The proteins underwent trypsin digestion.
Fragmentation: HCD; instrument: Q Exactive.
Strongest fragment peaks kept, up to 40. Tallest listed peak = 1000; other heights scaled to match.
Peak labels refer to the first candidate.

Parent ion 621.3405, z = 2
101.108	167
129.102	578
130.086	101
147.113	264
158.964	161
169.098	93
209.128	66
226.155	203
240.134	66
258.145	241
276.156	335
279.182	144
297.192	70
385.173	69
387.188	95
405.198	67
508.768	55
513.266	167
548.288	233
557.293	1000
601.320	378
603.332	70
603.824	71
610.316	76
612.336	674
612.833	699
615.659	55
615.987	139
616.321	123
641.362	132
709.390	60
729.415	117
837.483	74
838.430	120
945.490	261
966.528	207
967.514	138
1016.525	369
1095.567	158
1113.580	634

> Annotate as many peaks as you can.
y10²⁺ at 557.293 | p-NH3²⁺ at 612.833 | p-H2O²⁺ at 612.336 | y10 at 1113.580 | y1-H2O at 129.102 | y5 at 601.320 | y9 at 1016.525 | y2 at 276.156 | y1 at 147.113 | y8 at 945.490 | y2-H2O at 258.145 | b10²⁺ at 548.288 | b9 at 966.528 | b2 at 226.155 | a1 at 101.108 | b5 at 513.266 | b10 at 1095.567 | b3-H2O at 279.182 | b6 at 641.362 | y6 at 729.415 | y1-NH3 at 130.086 | y3-H2O at 387.188 | PA internal at 169.098 | PASEKP internal at 610.316 | b8 at 837.483 | b3 at 297.192 | PASE internal at 385.173 | y3 at 405.198 | b2-NH3 at 209.128 | y9²⁺ at 508.768

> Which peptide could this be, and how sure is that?
  KPASEKPVEEK (almost certain, 99%)